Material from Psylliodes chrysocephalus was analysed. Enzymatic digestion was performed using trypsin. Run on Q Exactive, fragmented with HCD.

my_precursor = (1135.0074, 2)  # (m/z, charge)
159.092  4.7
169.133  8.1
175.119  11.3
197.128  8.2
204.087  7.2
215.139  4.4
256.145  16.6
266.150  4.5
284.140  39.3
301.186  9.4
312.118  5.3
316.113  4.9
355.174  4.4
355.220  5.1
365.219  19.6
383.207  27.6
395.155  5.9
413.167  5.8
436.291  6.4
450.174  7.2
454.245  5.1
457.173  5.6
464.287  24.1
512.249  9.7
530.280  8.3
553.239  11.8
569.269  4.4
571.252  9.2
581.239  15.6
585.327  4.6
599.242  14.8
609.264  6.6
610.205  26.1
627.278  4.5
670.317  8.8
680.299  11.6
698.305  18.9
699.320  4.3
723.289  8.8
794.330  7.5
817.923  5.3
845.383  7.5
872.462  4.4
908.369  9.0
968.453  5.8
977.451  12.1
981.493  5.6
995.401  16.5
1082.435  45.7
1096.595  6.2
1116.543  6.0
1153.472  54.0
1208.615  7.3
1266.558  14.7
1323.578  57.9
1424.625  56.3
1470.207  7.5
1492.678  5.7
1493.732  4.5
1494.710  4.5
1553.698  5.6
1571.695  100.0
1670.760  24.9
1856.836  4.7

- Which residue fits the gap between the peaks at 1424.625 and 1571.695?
  That is a gap of 147.070, so it matches phenylalanine (F) (residue mass 147.068).

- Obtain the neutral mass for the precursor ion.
  In daltons, 2268.000, from (m/z − 1.00728) × 2.

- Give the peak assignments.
  - 175.119: y1 +R
- 450.174: y3 +C[Carbamidomethyl]D
- 610.205: y4 +C[Carbamidomethyl]
- 723.289: y5 +I
- 794.330: y6 +A
- 908.369: y7 +N
- 995.401: y8 +S
- 1082.435: y9 +S
- 1153.472: y10 +A
- 1266.558: y11 +L
- 1323.578: y12 +G
- 1424.625: y13 +T
- 1571.695: y14 +F
- 1670.760: y15 +V
- 1856.836: y16 +W
- 977.451: y17^2 +P
- 316.113: b3 +EDA
- 413.167: b4 +P
- 599.242: b5 +W
- 845.383: b7 +VF
- 1116.543: b10 +TGL
- 1553.698: y14-H2O
- 968.453: y17-H2O^2
- 395.155: b4-H2O
- 581.239: b5-H2O
- 680.299: b6-H2O
- 571.252: a5
- 256.145: int(PW-CO)
- 284.140: int(PW)
- 355.174: int(APW)
- 383.207: int(PWV)
- 454.245: int(APWV)
- 530.280: int(PWVF)
- 159.092: Imm-W

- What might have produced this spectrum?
  EDAPWVFTGLASSNAIC[Carbamidomethyl]C[Carbamidomethyl]DR, 0.99

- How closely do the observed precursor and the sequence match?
  The calculated m/z comes out at 1135.0043, for an error of +2.8 ppm.

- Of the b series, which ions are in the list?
  b3, b4, b5, b7 and b10.

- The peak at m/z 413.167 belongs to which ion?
  m/z 413.167, ion b4, the first 4 residues (EDAP), charge 1+.